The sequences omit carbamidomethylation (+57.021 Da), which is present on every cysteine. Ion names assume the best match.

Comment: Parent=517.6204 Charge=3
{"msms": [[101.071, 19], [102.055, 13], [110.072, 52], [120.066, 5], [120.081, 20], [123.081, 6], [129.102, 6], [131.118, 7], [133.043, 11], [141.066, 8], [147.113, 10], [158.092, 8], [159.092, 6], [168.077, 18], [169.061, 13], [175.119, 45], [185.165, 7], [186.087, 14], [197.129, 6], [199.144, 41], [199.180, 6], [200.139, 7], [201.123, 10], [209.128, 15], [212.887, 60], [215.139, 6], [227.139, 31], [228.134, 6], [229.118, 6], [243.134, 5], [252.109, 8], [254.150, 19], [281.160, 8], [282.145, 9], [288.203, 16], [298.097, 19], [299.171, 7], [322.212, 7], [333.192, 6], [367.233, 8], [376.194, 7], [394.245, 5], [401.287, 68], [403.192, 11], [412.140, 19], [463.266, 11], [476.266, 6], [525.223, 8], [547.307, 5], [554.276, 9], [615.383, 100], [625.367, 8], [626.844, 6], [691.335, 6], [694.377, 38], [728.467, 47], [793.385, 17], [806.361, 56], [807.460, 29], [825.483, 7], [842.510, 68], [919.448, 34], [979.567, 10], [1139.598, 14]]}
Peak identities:
175.119,y1 +R
288.203,y2 +L
401.287,y3 +L
615.383,y5 +VD
728.467,y6 +L
842.510,y7 +N
979.567,y8 +H
1139.598,y9 +C
626.844,y10^2 +L
186.087,b2 +QG
299.171,b3 +I
825.483,y7-17
168.077,b2-18
169.061,b2-17
281.160,b3-18
282.145,b3-17
394.245,b4-18
554.276,b5-18
691.335,b6-18
806.361,b7-17
403.192,b7-18^2
919.448,b8-17
101.071,a1
158.092,a2
200.139,int. NL-28
201.123,int. DL-28
228.134,int. NL
229.118,int. DL
252.109,int. HN
298.097,int. CH
412.140,int. CHN
525.223,int. LCHN
110.072,imm. H
133.043,imm. C(cam)
Candidate sequences: {"QGILCHNLVDLLR": "99%"}
Modified residues: only the fixed ones; Matched intensity: 64%; Backbone bonds with an ion: 10 of 12; Order taken from the database: Q1-G2, V9-D10

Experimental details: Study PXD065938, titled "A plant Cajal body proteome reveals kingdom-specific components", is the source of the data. Sample: Nicotiana benthamiana. The sample: material: leaf; extract: streptavidin-enriched biotinylated proteins; treatment: biotin labelling; method: Q Exactive HF, top7; pooled peak list. Enzyme used for proteolysis: trypsin. Fragment peaks have been charge-reduced to 1+ wherever their charge could be determined.